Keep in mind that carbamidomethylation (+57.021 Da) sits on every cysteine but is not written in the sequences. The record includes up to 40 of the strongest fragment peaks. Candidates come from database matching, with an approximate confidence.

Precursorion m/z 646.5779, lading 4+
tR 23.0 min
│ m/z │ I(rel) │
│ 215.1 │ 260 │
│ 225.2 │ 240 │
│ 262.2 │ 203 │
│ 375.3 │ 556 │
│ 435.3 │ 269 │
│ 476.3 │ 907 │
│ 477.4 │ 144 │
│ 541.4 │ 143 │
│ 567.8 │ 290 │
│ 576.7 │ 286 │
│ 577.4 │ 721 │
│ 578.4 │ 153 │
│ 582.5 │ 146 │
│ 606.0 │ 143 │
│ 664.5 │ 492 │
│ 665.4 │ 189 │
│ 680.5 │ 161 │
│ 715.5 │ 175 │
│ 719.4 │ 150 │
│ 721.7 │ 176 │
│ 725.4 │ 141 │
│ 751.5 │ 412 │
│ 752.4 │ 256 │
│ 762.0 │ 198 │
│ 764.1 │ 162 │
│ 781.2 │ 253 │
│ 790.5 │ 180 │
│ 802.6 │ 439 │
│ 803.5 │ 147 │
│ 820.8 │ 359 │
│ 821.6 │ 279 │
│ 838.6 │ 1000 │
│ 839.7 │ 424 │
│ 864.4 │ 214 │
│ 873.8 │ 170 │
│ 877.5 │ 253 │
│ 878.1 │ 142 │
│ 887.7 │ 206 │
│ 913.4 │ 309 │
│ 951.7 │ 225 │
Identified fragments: 262.2 y2+, 375.3 y3+, 476.3 y4+, 577.4 y5+, 664.5 y6+, 751.5 y7+, 838.6 y8+, 721.7 y13++, 873.8 b17++, 225.2 b2-H2O+, 781.2 y14-H2O++ or y23+++, 951.7 y9+ or b19-H2O++, 477.4 y4+ iso1, 578.4 y5+ iso1, 665.4 y6+ iso1, 752.4 y7+ iso1, 839.7 y8+ iso1
ID: EIGSSGSKTSAHSKQFLSSSTTISR
Match confidence: high, 99%
Precursor error: -4.3 ppm
Bond coverage: 8 of 24
Measured neutral mass: 2582.282 Da
Order taken from the database: E1-H12, S13-L17, S24-R25

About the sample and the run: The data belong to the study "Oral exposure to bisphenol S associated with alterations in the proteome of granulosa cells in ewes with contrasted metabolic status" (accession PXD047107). Sampled organism(s): Ovis aries. Sample details: strain: Ile-de-France; material: granulosa cells from preovulatory follicles; fraction: gel band 2. Peptides were generated by digestion with trypsin. Note that the instrument was LTQ Orbitrap Velos. Fragment masses are of low resolution, good to about 0.5 m/z.